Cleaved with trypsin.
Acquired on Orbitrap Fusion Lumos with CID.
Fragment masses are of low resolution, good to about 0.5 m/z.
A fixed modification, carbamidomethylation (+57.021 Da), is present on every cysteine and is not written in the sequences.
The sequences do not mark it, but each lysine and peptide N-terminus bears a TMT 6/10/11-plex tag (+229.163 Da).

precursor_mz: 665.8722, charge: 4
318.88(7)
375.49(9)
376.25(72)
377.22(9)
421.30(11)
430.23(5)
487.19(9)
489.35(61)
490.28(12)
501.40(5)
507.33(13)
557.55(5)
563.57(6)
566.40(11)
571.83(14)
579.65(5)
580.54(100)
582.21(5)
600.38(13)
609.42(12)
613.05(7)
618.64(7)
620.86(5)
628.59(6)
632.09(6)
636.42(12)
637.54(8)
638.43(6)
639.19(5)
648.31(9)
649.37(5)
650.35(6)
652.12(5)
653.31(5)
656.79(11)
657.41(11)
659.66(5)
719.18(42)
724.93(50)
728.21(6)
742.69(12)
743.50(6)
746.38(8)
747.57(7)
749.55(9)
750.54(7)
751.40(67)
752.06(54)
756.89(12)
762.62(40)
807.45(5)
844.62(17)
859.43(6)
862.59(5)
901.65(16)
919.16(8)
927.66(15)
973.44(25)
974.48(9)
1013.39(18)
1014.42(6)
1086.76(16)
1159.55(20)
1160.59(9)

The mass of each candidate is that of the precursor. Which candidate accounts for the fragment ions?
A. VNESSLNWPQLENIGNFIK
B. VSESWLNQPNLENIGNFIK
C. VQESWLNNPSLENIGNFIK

A
Series b and y, matched ions: 18 for A, 10 for B and 13 for C.

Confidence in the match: 0.99
Ions assigned: y3++ at 318.88 | y1 at 376.25 | y1 isotope at 377.22 | b7++ at 487.19 | y2 at 489.35 | y2 isotope at 490.28 | b8++ at 580.54 | y3 at 636.42 | b5 at 746.38 | b11++ at 749.55 | y11++ at 751.40 | y5 at 807.45 | y12++ at 844.62 | b6 at 859.43 | y13++ at 901.65 | b14++ at 927.66 | b7 at 973.44 | b7 isotope at 974.48 | b16++ at 1013.39 | b17++ at 1086.76 | b8 at 1159.55 | b8 isotope at 1160.59